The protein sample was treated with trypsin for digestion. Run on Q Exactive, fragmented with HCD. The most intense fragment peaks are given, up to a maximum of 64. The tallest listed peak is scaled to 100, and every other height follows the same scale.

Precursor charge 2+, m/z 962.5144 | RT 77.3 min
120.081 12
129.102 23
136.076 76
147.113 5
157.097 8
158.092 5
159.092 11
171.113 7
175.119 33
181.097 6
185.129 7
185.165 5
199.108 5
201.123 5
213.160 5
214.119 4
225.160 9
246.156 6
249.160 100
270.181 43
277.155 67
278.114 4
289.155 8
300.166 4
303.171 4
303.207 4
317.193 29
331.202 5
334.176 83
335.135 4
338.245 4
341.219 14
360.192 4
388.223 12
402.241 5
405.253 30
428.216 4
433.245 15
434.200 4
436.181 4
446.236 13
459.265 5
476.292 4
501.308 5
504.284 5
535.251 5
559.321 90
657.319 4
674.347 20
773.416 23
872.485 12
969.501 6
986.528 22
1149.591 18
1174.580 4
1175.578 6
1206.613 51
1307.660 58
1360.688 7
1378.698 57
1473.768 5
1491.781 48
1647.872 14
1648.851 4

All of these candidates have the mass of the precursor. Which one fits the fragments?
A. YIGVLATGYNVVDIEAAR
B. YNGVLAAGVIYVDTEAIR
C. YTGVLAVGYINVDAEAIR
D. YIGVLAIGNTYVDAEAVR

Option A: YIGVLATGYNVVDIEAAR.

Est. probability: 99%
Fragment matches:
- 175.12: y1
- 246.16: y2
- 317.19: y3
- 446.24: y4
- 559.32: y5
- 674.35: y6
- 773.42: y7
- 872.49: y8
- 986.53: y9
- 1149.59: y10
- 1206.61: y11
- 1307.66: y12
- 1378.70: y13
- 1491.78: y14
- 1647.87: y16
- 277.16: b2
- 334.18: b3
- 433.25: b4
- 158.09: y1-NH3
- 300.17: y3-NH3
- 657.32: y6-NH3
- 969.50: y9-NH3
- 1360.69: y13-H2O
- 1473.77: y14-H2O
- 249.16: a2
- 405.25: a4
- 129.10: internal GV-CO
- 157.10: internal GV
- 171.11: internal IG
- 185.13: internal LA
- 185.17: internal VL-CO
- 213.16: internal VL
- 214.12: internal NV
- 270.18: internal IGV
- 278.11: internal YN
- 335.14: internal GYN
- 341.22: internal GVLA
- 428.22: internal NVVD
- 436.18: internal TGYN
- 136.08: imm(Y)